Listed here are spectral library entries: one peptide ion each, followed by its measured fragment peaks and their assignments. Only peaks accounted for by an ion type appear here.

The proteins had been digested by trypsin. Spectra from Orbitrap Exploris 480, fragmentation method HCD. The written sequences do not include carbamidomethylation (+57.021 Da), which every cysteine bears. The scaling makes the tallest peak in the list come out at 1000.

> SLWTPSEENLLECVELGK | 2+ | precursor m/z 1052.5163
129.102 ... 51 = y1-H2O
147.113 ... 62 = y1
159.091 ... 1000 = imm. W
173.128 ... 189 = a2
185.092 ... 39 = int PS
186.124 ... 45 = y2-H2O
201.123 ... 221 = b2
204.134 ... 199 = y2
260.139 ... 91 = int WT-CO
270.124 ... 35 = int WT-H2O
288.134 ... 216 = int WT
296.124 ... 46 = int PSE-H2O
314.134 ... 50 = int PSE
317.218 ... 131 = y3
387.203 ... 239 = b3
389.148 ... 38 = int ECV
428.250 ... 39 = y4-H2O
443.176 ... 97 = int PSEE
446.261 ... 152 = y4
470.238 ... 47 = b4-H2O
488.250 ... 254 = b4
545.330 ... 62 = y5
557.220 ... 50 = int PSEEN
670.303 ... 107 = int PSEENL
705.359 ... 192 = y6
799.891 ... 29 = y14-H2O^2
800.389 ... 34 = y14-NH3^2
808.895 ... 245 = y14^2
834.402 ... 242 = y7
859.419 ... 69 = y15^2
947.486 ... 244 = y8
1060.568 ... 78 = y9
1174.614 ... 107 = y10
1303.655 ... 109 = y11
1432.695 ... 54 = y12
1519.730 ... 88 = y13
1598.760 ... 30 = y14-H2O
1599.757 ... 36 = y14-NH3
1616.783 ... 469 = y14
1717.832 ... 76 = y15
Assignment confidence: near certain, 99%